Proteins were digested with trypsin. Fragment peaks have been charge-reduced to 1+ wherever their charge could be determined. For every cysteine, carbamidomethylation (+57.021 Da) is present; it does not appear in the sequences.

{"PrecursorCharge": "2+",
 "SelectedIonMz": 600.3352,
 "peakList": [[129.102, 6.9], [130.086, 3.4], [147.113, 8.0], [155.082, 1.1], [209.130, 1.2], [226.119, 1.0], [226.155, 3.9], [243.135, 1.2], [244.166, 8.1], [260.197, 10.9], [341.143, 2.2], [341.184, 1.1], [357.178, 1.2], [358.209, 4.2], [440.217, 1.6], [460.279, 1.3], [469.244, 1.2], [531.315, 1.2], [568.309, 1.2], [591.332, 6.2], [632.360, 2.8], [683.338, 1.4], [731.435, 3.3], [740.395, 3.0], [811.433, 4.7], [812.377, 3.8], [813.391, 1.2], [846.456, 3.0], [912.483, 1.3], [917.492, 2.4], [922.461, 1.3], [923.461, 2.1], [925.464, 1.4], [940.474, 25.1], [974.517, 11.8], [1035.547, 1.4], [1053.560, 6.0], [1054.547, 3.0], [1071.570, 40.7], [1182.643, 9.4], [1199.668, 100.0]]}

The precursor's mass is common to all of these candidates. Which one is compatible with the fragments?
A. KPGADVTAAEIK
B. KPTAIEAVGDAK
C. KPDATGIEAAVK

Selected: A, KPGADVTAAEIK.

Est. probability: 99%
Assigned peaks: 1199.67 -> precursor; 1071.57 -> y11; 940.47 -> b10; 974.52 -> y10; 260.20 -> y2; 147.11 -> y1; 129.10 -> y1-H2O; 591.33 -> precursor-H2O^2; 1053.56 -> b11; 811.43 -> b9; 226.16 -> b2; 130.09 -> y1-NH3; 731.44 -> y7; 740.40 -> b8; 1054.55 -> y11-NH3; 846.46 -> y8; 632.36 -> y6; 917.49 -> y9; 341.14 -> int. PGAD; 440.22 -> int. PGADV; 1035.55 -> b11-H2O; 922.46 -> b10-H2O; 912.48 -> a10; 460.28 -> y4; 568.31 -> b6; 243.14 -> int. EI; 469.24 -> b5; 209.13 -> b2-NH3; 531.32 -> y5; 155.08 -> int. PG; 226.12 -> int. PGA